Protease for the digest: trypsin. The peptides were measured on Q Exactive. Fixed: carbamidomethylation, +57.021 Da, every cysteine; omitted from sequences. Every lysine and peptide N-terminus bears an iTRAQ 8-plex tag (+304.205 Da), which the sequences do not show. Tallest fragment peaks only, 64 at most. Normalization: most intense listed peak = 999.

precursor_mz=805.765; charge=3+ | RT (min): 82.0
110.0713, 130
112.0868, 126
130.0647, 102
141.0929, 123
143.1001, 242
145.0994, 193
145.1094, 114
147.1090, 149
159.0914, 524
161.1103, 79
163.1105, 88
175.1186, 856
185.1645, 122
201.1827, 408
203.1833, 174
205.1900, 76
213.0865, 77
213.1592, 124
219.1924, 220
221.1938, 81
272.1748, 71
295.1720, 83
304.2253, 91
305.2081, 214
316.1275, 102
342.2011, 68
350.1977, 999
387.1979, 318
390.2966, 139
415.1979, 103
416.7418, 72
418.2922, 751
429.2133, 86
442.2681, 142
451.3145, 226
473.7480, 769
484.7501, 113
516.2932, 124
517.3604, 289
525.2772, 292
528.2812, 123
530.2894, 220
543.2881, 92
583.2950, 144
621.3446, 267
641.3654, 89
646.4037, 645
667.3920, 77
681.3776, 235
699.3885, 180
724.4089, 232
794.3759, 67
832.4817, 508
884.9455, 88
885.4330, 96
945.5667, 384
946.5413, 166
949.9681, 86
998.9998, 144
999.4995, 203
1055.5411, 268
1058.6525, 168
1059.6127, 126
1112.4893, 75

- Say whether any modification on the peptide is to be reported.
  Yes. On the peptide: deamidation on N5.

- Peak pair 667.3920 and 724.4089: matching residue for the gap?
  The distance between the peaks is 57.0169, which fits the residue mass of glycine (G), 57.0215.

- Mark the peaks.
  y1+ 451.3145
y3+ 667.3920
y4+ 724.4089
y7++ 543.2881
b1+ 442.2681
b2++ 295.1720
b5++ 473.7480
b6++ 530.2894
b8-H2O++ 621.3446
imm. H 110.0713
tag ion 305.2081

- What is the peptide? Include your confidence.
  HFLEN(deam)LVTAFDVGSEK - probable

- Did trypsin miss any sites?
  It has none.